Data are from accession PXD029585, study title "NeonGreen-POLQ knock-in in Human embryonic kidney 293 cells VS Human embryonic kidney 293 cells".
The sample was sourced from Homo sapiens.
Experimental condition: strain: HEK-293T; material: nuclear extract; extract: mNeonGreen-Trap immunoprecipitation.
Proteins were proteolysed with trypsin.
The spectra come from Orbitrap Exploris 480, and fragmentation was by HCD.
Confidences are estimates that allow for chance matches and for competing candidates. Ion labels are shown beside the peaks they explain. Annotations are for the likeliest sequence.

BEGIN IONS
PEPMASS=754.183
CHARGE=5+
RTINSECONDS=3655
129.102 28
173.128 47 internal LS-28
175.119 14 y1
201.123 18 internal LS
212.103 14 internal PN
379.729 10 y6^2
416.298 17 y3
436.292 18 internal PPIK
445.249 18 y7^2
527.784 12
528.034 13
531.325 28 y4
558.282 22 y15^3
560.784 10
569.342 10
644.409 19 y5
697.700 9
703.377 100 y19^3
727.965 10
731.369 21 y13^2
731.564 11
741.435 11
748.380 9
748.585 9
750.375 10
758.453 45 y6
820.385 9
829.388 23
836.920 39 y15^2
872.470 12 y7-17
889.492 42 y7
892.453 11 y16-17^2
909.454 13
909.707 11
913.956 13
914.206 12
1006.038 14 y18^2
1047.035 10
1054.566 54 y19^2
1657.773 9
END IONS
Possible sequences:
1. ACALSIEESCRPGDKVPPIKPNAGEESVMNLDKLR	high, 90%
PTMs: none; Elemental formula: C159H268N46O53S3; Calculated mass: 3765.8852 Da; Cleavages seen: 10 of 34; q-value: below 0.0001; Protein match: Succinate dehydrogenase [ubiquinone] flavoprotein subunit, mitochondrial (SDHA, P31040); Position in protein: 466-500; Observed mass: 3765.879 Da